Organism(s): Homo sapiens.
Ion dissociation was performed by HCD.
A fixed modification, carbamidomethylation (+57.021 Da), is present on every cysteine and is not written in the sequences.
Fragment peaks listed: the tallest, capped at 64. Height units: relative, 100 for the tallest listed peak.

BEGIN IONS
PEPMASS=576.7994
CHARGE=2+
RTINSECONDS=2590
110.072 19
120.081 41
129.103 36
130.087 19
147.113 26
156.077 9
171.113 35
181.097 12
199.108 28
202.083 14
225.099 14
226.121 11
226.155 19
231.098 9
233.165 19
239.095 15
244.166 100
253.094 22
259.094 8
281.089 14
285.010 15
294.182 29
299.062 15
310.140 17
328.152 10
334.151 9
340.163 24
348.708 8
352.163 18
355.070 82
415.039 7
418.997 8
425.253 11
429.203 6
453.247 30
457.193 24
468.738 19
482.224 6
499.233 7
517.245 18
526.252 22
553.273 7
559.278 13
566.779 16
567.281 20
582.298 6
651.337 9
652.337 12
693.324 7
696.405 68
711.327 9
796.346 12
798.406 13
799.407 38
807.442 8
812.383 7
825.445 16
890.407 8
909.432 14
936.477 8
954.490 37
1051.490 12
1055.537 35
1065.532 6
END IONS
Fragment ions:
129.103: y1-H2O
130.087: y1-NH3
147.113: y1
171.113: a2
181.097: b2-H2O
199.108: b2
226.121: int(PQ)
226.155: y2-H2O
231.098: int(TE)
244.166: y2
259.094: int(EE)
310.140: b3-H2O
328.152: b3
340.163: int(PQN)
348.708: y6++
453.247: int(PQNI)
457.193: b4
696.405: y6
796.346: b7
807.442: y7-H2O
825.445: y7
909.432: b8
936.477: y8-H2O
954.490: y8
1055.537: y9
Assignment: PTEEPQNIPK
Confidence in the match: high, 99%
Mass error: +1.7 ppm
Bonds covered: 7 of 9
Measured neutral mass: 1151.584 Da
Order taken from the database: P5-N7